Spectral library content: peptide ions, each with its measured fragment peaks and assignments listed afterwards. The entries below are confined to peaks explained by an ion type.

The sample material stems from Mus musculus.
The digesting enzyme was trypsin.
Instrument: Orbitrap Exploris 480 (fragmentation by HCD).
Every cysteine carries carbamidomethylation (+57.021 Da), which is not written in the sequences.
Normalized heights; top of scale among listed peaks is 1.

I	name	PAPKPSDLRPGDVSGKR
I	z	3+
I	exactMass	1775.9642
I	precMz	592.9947
mass/charge | INTENSITY | Annotation
----- | ----- | -----
169.098 | 0.11 | b2+
175.120 | 0.13 | y1+
226.155 | 0.25 | PK internal
536.965 | 0.15 | y15+++
542.815 | 0.40 | y10++
546.342 | 0.06 | y5+
560.648 | 0.09 | y16+++
683.365 | 0.04 | y13-H2O++
683.868 | 0.04 | y13-NH3++
692.371 | 1.00 | y13++
756.420 | 0.06 | y14++
804.948 | 0.41 | y15++
815.429 | 0.04 | y8+
840.463 | 0.06 | y16++
$$$$
Conf.: 0.99